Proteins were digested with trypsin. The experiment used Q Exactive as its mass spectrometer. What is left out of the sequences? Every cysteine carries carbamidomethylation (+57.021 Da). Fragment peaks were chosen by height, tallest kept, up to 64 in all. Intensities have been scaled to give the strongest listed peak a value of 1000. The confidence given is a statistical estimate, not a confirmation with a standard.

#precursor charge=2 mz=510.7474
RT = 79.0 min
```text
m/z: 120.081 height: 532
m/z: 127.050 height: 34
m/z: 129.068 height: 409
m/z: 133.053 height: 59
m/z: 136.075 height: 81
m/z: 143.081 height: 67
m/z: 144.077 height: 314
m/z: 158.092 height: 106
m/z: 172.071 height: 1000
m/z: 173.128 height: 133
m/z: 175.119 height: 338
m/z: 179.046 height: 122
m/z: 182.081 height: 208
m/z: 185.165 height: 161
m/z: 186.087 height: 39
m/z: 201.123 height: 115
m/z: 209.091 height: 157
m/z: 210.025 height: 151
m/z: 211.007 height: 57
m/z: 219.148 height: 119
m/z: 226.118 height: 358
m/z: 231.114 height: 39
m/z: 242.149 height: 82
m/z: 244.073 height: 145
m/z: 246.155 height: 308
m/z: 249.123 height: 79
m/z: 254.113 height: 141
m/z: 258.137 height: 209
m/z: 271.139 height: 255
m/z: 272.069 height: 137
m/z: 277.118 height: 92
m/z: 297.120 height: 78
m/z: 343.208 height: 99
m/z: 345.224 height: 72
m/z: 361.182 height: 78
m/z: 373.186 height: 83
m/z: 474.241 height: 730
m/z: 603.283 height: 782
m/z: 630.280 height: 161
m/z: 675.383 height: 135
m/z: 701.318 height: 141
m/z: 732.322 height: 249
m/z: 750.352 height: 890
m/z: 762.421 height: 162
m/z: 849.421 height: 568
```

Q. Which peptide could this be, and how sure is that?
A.
1) (carb)-QVFEGQNR - fairly high

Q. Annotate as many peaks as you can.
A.
120.081 → imm(F)
144.077 → a1
158.092 → y1-NH3
172.071 → b1
175.119 → y1
186.087 → int GQ
249.123 → int FE-CO
254.113 → b2-NH3
271.139 → b2
277.118 → int FE
474.241 → y4
603.283 → y5
750.352 → y6
849.421 → y7